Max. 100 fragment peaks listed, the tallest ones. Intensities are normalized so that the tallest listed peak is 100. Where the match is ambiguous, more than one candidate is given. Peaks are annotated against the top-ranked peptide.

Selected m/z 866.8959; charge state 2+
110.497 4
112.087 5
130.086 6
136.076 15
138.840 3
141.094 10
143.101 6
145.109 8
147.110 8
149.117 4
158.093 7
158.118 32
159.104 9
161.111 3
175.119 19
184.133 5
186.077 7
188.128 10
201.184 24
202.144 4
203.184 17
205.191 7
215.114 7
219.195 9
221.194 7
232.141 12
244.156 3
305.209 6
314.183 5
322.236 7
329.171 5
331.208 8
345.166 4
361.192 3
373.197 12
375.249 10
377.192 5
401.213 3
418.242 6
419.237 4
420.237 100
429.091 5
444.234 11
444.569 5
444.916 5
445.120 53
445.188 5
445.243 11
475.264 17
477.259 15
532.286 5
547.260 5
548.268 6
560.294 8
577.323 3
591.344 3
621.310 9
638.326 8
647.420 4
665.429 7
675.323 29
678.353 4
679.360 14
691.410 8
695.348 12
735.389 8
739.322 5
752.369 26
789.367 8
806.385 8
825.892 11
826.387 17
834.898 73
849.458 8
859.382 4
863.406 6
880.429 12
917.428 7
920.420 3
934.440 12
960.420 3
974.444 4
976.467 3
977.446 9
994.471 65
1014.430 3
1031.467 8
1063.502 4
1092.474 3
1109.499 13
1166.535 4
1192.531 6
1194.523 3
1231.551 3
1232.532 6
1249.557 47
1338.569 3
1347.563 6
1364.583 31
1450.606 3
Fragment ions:
112.087	R-NH3 immonium
136.076	Y immonium
158.093	y1-NH3
175.119	y1
215.114	y2-NH3
232.141	y2
305.209	cleaved tag
314.183	y3-NH3
331.208	y3
401.213	y4-NH3
418.242	y4
420.237	b1
475.264	y5
477.259	b2
560.294	b3-CH4SO
638.326	y6
675.323	b4-CH4SO
695.348	y7
739.322	b4
752.369	y8
789.367	b5-CH4SO
834.898	p-CH4SO 2+
863.406	y9-NH3
880.429	y9
917.428	b6-CH4SO
974.444	b7-CH4SO
976.467	y10-H2O
977.446	y10-NH3
994.471	y10
1031.467	b8-CH4SO
1092.474	y11-NH3
1109.499	y11
1192.531	y12-CH4SO
1194.523	b9-CH4SO
1249.557	y13-CH4SO
Putative peptide: [iTRAQ8plex]-DGM[Oxidation]DNQGGYGSVGR (almost certain)
Modified residues: an iTRAQ 8-plex tag on the N-terminus and oxidation on M3
Chemical formula: C62[13C]7H109N22[15N]O27S
Calculated mass: 1731.7789 Da
Share of listed intensity explained: 52%
Backbone bonds with an ion: 13 of 13
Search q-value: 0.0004
Source protein: Heterogeneous nuclear ribonucleoprotein H3 (Hnrnph3, D4ABK7)

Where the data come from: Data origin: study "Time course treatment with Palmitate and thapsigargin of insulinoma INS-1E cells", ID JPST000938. The origin of the sample is Rattus rattus. Recorded for this sample: material: INS-1E insulinoma cells; strain: INS-1E. Digestion enzyme: trypsin. Mass spectrometer LTQ Orbitrap Velos, fragmentation HCD.